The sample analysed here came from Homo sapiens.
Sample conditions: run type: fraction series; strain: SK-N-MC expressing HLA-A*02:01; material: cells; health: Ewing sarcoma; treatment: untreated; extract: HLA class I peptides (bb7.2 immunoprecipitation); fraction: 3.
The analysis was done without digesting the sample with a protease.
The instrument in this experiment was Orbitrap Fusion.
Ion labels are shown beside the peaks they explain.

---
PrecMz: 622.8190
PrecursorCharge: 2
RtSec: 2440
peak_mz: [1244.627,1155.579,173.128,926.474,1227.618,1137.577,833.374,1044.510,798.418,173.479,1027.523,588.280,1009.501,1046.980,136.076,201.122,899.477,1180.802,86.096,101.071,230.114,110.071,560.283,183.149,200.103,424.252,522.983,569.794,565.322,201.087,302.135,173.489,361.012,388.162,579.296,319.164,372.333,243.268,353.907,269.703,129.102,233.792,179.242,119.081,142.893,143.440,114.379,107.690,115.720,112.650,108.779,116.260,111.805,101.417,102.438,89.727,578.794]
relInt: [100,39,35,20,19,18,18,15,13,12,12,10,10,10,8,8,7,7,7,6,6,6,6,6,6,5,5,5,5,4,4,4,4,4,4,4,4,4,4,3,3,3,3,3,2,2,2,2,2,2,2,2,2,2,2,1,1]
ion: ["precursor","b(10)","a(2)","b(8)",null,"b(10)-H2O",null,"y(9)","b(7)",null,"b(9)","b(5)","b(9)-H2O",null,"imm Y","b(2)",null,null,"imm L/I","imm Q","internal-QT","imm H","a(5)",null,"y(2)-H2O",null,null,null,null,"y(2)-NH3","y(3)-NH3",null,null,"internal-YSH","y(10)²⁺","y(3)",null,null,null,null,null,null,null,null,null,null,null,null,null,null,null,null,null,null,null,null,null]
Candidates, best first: {"SIYSHPIQTQA": "99%"}
Chemical formula: C55H85N15O18
Theoretical neutral mass: 1243.6197 Da
Bond coverage: 7 of 10
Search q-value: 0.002
From protein: La-related protein 4 (LARP4, Q71RC2)
Taxon: Homo sapiens
Order not shown by the fragments: Y3-H5, P6-I7